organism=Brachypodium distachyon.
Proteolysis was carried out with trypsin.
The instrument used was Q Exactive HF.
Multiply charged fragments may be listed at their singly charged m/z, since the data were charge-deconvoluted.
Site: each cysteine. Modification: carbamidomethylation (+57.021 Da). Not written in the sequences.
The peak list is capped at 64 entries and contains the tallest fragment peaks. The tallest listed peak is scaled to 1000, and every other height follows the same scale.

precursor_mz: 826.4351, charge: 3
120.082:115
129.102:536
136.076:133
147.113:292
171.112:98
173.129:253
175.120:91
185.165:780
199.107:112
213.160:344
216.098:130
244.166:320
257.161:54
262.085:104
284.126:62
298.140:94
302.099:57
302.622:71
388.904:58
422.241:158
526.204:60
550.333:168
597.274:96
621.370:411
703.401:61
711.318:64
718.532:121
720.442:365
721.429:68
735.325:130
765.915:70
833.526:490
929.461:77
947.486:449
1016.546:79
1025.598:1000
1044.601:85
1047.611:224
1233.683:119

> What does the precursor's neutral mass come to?
2476.283 Da, found by subtracting 1.00728 from the m/z and multiplying the difference by 3.

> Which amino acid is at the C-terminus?
Lysine (K).

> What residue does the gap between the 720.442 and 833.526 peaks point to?
Gap 113.084: leucine or isoleucine (L/I), residue mass 113.084.

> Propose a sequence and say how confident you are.
- LVSQKFEDPAEGEDVLVAKFQK (prob. 99%)

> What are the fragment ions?
mz,ion
147.113,y1 +K
422.241,y3 +FQ
550.333,y4 +K
621.370,y5 +A
720.442,y6 +V
833.526,y7 +L
1047.611,y9 +DV
1233.683,y11 +GE
765.915,y14^2+ +PAE
213.160,b2 +LV
947.486,b8
129.102,y1-18
257.161,y2-18
185.165,a2
171.112,VA internal
216.098,SQ internal
284.126,DPA internal
298.140,PAE internal
302.099,GED internal
120.082,immonium F

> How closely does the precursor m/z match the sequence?
The calculated value is m/z 826.4356, and the resulting error is -0.6 ppm.

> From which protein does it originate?
V-type proton ATPase catalytic subunit A (LOC100837180, I1HXT6), residues 583 to 604 (not unique: other genes encoding it, 1).

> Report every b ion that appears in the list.
b2 and b8.